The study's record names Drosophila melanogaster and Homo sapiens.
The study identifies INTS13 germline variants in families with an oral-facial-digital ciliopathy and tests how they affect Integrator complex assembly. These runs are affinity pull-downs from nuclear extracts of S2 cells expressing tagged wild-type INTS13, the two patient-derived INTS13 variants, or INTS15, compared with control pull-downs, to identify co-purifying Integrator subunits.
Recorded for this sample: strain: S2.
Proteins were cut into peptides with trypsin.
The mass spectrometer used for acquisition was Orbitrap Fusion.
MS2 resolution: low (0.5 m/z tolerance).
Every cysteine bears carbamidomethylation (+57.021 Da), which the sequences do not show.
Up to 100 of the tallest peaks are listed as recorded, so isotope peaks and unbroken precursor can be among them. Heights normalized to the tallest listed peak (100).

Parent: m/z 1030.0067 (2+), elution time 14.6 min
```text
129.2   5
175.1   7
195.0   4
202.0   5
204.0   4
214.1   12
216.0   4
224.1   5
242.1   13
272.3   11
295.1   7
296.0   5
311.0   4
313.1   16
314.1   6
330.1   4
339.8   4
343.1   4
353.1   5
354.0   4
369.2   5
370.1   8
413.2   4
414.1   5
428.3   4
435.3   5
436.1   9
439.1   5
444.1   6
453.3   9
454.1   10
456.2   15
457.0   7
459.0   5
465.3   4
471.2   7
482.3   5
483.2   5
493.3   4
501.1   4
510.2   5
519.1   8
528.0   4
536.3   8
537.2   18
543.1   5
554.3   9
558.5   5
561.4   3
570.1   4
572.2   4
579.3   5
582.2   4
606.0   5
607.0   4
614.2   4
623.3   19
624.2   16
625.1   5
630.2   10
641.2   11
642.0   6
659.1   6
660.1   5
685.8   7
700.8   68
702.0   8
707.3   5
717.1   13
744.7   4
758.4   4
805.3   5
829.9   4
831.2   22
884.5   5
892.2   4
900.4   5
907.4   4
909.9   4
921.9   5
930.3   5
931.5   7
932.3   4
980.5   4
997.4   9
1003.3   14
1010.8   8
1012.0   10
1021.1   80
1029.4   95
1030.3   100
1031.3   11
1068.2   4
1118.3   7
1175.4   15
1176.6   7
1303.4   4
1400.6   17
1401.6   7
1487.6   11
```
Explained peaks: y1 +R 175.1, y4 +PSP 456.2, y5 +S 543.1, y6 +S 630.2, y8 +NS 831.2, y9 +V 930.3, y12 +GST 1175.4, y15 +PGA 1400.6, y15^2 700.8, y16 +S 1487.6, b2 +QL 242.1, b3 +A 313.1, b4 +G 370.1, b5 +T 471.2, b6 +T 572.2, b7 +S 659.1, b10 +PGA 884.5, y4-17 439.1, b2-18 224.1, b3-18 295.1, b4-17 353.1, b5-18 453.3, b5-17 454.1, b6-18 554.3, b7-18 641.2, a2 214.1, precursor-18^2 1021.1, b7-18 isotope 642.0, y12 isotope 1176.6, y15 isotope 1401.6
Matches:
- QLAGTTSPGAGSTVNSSSPSPR (prob. 99%)
Calculated monoisotopic mass: 2057.9978 Da
Explained intensity: 40%
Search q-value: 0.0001